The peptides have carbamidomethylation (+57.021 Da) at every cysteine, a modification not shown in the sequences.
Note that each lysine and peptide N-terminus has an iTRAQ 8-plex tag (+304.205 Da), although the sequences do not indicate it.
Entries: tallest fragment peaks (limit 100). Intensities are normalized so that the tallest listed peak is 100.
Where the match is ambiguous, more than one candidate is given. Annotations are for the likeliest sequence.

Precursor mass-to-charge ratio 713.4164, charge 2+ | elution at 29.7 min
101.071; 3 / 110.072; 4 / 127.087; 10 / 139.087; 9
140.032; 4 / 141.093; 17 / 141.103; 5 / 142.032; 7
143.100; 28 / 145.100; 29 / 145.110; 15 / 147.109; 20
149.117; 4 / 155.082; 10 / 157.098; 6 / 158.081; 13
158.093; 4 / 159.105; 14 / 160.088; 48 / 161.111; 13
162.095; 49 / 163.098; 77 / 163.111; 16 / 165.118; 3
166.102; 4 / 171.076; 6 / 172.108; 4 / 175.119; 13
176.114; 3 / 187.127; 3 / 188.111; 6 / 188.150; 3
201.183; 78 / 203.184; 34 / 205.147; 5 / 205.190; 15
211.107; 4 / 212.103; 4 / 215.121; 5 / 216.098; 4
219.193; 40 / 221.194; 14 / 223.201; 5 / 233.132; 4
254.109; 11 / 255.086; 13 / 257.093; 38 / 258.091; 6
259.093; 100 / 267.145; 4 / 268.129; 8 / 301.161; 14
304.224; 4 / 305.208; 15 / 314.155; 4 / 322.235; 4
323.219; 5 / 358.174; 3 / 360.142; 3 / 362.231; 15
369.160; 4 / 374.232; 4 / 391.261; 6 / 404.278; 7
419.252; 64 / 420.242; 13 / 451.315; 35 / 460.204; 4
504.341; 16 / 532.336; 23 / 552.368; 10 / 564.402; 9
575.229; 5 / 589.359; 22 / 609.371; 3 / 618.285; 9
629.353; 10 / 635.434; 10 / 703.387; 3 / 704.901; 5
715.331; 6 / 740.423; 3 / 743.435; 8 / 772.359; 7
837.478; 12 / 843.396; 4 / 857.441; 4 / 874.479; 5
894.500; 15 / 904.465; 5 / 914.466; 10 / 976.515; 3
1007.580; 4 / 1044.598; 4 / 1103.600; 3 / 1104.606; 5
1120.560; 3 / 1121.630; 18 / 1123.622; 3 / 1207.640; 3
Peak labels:
a(1): 391.26
b(1): 419.25
y(1): 451.32
a(2): 504.34
b(2): 532.34
y(2): 552.37
b(3): 589.36
precursor-NH3²⁺: 704.90
y(4): 740.42
b(5): 743.44
y(5): 837.48
b(6)-NH3: 857.44
b(6): 874.48
y(6): 894.50
y(7): 1007.58
Sequence: NLGPGMTK (99%)
Monoisotopic mass: 1424.8271 Da
Mass error: -6.2 ppm
Bonds covered: 7 of 7
Organism: Homo sapiens

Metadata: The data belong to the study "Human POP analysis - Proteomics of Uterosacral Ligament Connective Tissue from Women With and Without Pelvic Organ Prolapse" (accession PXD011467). Sample from Homo sapiens. Experimental condition: material: uterosacral ligament connective tissue. The proteins underwent trypsin digestion. The instrument used was Q Exactive.